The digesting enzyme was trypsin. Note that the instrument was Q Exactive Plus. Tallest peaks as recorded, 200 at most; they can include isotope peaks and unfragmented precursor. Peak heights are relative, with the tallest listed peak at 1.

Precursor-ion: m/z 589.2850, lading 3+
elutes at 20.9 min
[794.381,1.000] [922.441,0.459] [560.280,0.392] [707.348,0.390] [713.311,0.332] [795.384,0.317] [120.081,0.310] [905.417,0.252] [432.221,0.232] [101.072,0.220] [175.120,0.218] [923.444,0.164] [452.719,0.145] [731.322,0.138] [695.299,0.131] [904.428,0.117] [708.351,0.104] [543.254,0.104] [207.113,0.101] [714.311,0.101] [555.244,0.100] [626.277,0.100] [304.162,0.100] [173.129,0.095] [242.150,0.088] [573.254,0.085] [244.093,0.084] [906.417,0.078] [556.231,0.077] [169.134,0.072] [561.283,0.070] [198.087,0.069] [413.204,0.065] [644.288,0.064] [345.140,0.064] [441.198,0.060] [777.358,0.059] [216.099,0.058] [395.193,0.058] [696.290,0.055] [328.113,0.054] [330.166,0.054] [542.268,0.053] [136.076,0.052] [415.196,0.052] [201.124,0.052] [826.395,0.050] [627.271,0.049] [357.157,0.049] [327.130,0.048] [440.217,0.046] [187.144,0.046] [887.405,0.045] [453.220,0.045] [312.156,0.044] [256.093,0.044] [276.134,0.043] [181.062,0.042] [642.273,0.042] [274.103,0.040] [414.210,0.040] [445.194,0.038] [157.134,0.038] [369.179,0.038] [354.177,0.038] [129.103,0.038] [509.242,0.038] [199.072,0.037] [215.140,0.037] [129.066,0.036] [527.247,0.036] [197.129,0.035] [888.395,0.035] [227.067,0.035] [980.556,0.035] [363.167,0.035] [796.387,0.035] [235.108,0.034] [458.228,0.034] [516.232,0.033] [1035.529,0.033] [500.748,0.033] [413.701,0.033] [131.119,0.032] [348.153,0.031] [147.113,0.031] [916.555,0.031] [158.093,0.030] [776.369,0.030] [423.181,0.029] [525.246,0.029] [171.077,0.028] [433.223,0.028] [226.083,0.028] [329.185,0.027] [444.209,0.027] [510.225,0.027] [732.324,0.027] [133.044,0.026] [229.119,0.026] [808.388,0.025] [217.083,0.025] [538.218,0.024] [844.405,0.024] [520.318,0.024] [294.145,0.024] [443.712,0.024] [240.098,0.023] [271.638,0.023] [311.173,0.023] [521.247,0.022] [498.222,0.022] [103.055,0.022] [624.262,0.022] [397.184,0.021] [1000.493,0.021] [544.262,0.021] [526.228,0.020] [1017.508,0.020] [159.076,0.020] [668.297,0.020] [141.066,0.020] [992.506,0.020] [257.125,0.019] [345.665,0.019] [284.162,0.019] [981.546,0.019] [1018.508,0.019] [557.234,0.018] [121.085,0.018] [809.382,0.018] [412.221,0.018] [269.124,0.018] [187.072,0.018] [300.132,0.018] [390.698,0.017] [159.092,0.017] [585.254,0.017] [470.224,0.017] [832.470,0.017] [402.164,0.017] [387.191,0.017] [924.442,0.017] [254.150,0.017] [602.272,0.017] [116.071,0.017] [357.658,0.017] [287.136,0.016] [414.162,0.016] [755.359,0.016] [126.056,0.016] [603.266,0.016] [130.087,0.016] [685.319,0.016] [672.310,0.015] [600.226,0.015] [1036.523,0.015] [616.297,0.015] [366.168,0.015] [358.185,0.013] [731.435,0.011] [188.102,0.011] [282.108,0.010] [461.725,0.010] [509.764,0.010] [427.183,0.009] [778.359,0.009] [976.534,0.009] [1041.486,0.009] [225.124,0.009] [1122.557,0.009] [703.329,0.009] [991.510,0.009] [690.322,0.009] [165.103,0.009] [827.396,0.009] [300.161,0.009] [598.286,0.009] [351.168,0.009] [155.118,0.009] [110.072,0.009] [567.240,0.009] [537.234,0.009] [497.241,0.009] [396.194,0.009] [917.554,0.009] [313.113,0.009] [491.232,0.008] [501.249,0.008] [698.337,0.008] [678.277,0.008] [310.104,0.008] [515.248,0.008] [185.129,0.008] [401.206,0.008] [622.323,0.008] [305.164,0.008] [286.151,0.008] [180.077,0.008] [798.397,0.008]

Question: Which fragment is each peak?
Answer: 175.120 y1 +R | 304.162 y2 +E | 432.221 y3 +Q | 560.280 y4 +Q | 707.348 y5 +F | 354.177 y5^2+ | 794.381 y6 +S | 922.441 y7 +Q | 461.725 y7^2+ | 1035.529 y8 +L | 1122.557 y9 +S | 244.093 b2 +QD | 345.140 b3 +T | 458.228 b4 +L | 573.254 b5 +D | 644.288 b6 +A | 731.322 b7 +S | 844.405 b8 +L | 158.093 y1-17 | 286.151 y2-18 | 287.136 y2-17 | 414.210 y3-18 | 415.196 y3-17 | 542.268 y4-18 | 543.254 y4-17 | 271.638 y4-18^2+ | 690.322 y5-17 | 345.665 y5-17^2+ | 776.369 y6-18 | 777.358 y6-17 | 904.428 y7-18 | 905.417 y7-17 | 452.719 y7-18^2+ | 1017.508 y8-18 | 226.083 b2-18 | 227.067 b2-17 | 327.130 b3-18 | 328.113 b3-17 | 440.217 b4-18 | 441.198 b4-17 | 555.244 b5-18 | 556.231 b5-17 | 626.277 b6-18 | 713.311 b7-18 | 826.395 b8-18 | 1041.486 b10-18 | 101.072 a1 | 216.099 a2 | 616.297 a6 | 703.329 a7 | 141.066 int AS-18 | 159.076 int AS | 173.129 int SL-28 | 187.072 int DA | 187.144 int TL-28 | 197.129 int TL-18 | 199.072 int DT-18 | 201.124 int SL | 207.113 int SF-28 | 215.140 int TL | 217.083 int DT | 229.119 int LD | 235.108 int SF | 242.150 int LQ | 256.093 int DAS-18 | 257.125 int QQ | 274.103 int DAS | 276.134 int FQ | 311.173 int SLQ-18 | 312.156 int DTL-18 | 329.185 int SLQ | 330.166 int DTL | 363.167 int QSF | 387.191 int LDAS | 401.206 int TLDA | 445.194 int DTLD | 120.081 Imm-F | 121.085 Imm-F iso1 | 305.164 y2 iso1 | 433.223 y3 iso1 | 453.220 y7-18^2+ iso1 | 544.262 y4-17 iso1 | 557.234 b5-17 iso1 | 561.283 y4 iso1 | 708.351 y5 iso1 | 714.311 b7-18 iso1 | 732.324 b7 iso1 | 778.359 y6-17 iso1 | 795.384 y6 iso1 | 796.387 y6 iso2 | 827.396 b8-18 iso1 | 906.417 y7-17 iso1 | 923.444 y7 iso1 | 924.442 y7 iso2 | 1018.508 y8-18 iso1 | 1036.523 y8 iso1

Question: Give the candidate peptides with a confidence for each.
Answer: QDTLDASLQSFQQER
Probability: 0.99

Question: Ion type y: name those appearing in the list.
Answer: y1, y2, y3, y4, y5, y6, y7, y8 and y9.

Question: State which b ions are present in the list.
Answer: b2, b3, b4, b5, b6, b7 and b8.

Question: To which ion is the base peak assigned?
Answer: At m/z 794.381 the ion is y6, which denotes the last 6 residues (SFQQER), charge 1+.